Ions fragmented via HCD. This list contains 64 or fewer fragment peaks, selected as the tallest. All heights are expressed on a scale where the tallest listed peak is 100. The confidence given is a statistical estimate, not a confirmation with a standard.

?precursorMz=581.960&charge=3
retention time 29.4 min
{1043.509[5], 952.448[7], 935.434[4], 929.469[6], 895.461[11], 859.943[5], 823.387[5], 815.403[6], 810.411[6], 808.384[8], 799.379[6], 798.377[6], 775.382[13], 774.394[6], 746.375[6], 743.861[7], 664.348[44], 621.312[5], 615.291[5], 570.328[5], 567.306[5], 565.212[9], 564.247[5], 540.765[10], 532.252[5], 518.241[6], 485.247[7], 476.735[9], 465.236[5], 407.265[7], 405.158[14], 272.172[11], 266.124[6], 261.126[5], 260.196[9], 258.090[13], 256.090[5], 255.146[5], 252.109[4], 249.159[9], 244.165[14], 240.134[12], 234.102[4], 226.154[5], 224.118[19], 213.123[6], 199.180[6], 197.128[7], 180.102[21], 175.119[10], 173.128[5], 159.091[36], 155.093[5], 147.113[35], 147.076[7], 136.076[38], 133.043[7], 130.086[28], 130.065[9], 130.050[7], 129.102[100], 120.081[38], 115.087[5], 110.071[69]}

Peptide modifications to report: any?
Yes (carbamidomethylation on C11).

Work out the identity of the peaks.
y1 +K	147.113
y2 +L	260.196
y3 +F	407.265
y5 +PC(cam)	664.348
y7 +HQ	929.469
y7^2	465.236
y8 +N	1043.509
y9^2 +W	615.291
y12^2 +GSI	743.861
y13^2 +E	808.384
b7	815.403
b8^2 +H	476.735
b9^2 +Q	540.765
b13^2	799.379
y1-H2O	129.102
y1-NH3	130.086
y6-NH3	775.382
b2-H2O	240.134
b7-NH3	798.377
b8-NH3	935.434
b9-NH3^2	532.252
int NH	252.109
int PC(cam)	258.090
int HQ	266.124
int PC(cam)F	405.158
int PC(cam)FL	518.241
H immonium	110.071
F immonium	120.081
C(cam) immonium	133.043
W immonium	159.091

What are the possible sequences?
KEGSIWNHQPC(cam)FLK
ID confidence: very strong
Runners-up: none

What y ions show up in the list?
y1, y2, y3, y5, y7, y8, y9, y12 and y13.

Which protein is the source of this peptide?
Vesicular integral-membrane protein VIP36 (LMAN2, Q12907), residues 97 to 110.